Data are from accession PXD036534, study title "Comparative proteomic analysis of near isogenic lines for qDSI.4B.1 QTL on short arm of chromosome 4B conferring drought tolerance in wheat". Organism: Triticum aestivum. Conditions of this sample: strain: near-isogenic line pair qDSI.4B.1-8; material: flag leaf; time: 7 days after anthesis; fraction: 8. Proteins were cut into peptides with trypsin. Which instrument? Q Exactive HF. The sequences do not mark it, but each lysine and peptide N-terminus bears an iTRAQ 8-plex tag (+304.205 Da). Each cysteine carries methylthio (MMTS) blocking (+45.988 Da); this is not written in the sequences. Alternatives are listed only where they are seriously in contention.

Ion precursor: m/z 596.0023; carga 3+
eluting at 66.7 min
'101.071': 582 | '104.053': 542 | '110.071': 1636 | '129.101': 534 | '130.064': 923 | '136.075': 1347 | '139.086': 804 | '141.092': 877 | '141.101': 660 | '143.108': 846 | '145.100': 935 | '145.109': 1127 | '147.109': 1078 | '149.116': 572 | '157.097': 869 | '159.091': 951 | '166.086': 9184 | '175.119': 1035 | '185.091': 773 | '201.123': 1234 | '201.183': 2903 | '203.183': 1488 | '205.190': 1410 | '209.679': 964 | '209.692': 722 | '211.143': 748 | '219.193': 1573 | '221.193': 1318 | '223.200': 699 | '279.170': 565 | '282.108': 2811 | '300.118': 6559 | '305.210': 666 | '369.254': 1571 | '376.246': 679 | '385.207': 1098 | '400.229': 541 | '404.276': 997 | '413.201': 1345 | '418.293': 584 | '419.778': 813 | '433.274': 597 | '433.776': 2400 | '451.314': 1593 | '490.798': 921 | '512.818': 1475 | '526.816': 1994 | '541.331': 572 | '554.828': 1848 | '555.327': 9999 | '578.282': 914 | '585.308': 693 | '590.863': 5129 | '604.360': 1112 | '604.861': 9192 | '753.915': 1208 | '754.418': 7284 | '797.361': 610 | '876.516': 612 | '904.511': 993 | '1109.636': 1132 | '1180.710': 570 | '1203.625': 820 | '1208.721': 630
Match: KEWGVPSDLF, probability 99%
Precursor error: -4.0 ppm
Matched intensity: 55%
Termini: one end was not made by the enzyme
Residues whose order the peaks leave open: P6-D8
Annotated peaks: 129.101 internal GV-CO; 157.097 internal GV; 159.091 imm W; 166.086 y1; 185.091 internal PS; 279.170 y2; 282.108 internal PSD-H2O; 300.118 internal PSD; 305.210 tag ion; 369.254 b1++; 413.201 internal PSDL; 433.776 b2++; 526.816 b3++; 555.327 b4++; 578.282 y5; 604.861 b5++; 754.418 b8++; 1109.636 b4; 1208.721 b5